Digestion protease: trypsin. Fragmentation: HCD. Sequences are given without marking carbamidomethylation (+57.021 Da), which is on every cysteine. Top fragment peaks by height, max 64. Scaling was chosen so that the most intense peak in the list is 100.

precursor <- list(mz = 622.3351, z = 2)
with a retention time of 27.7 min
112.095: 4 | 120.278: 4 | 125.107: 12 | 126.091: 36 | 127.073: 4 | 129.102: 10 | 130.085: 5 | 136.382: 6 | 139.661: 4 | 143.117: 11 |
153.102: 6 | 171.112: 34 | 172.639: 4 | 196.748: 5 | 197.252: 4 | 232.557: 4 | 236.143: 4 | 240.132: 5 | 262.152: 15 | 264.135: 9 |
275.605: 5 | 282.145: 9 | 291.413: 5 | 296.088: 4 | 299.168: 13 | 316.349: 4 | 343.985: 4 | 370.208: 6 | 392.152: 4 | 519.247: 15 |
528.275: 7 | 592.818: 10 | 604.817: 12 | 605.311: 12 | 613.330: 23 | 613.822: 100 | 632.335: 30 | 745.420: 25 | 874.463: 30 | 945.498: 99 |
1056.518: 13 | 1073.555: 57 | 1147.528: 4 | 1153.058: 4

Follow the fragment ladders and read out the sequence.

Precursor m/z = 622.3351, charge = 2+, neutral mass = 1242.656 Da.

From the C-terminus, the y series, with water plus one proton (19.018) as its origin:
y2 262.152: +243.134 = a gap, perhaps D + K, or R + S
y4 519.247: +257.095 = a gap, perhaps C(+57.02) + P, or E + Q
y5 632.335: +113.088 = L/I
y6 745.420: +113.085 = L/I
y7 874.463: +129.043 = E
y8 945.498: +71.035 = A
y9 1073.555: +128.057 = Q
End of the y ladder to MH+: 170.11 = a gap, perhaps A + V, or G + L/I

b fragments, read from the N-terminus, starting with one proton (1.007):
b(n) 171.112: +170.105 = a gap, perhaps A + V, or G + L/I
b(n) 299.168: +128.056 = Q
b(n) 370.208: +71.040 = A

These steps get as far as [170.105]QAELL[257.095][243.134], leaving the gaps open. L = Leu or Ile.

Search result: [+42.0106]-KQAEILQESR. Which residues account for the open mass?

Gap 170.105 -> [+42.0106]-K (170.106)
Gap 257.095 -> QE (257.101)
Gap 243.134 -> SR (243.133)
Whole peptide: calculated 1242.657 Da, measured 1242.656.

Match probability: 99%
Explained peaks:
y(2) +SR: 262.152
y(4) +QE: 519.247
y(5) +L: 632.335
y(6) +I: 745.420
y(7) +E: 874.463
y(8) +A: 945.498
y(9) +Q: 1073.555
b(1) +[+42.0106]-K: 171.112
b(2) +Q: 299.168
b(3) +A: 370.208
y(9)-NH3: 1056.518
y(9)-H2O^2: 528.275
b(2)-NH3: 282.145
a(1): 143.117
p-H2O^2: 613.330
p-NH3^2: 613.822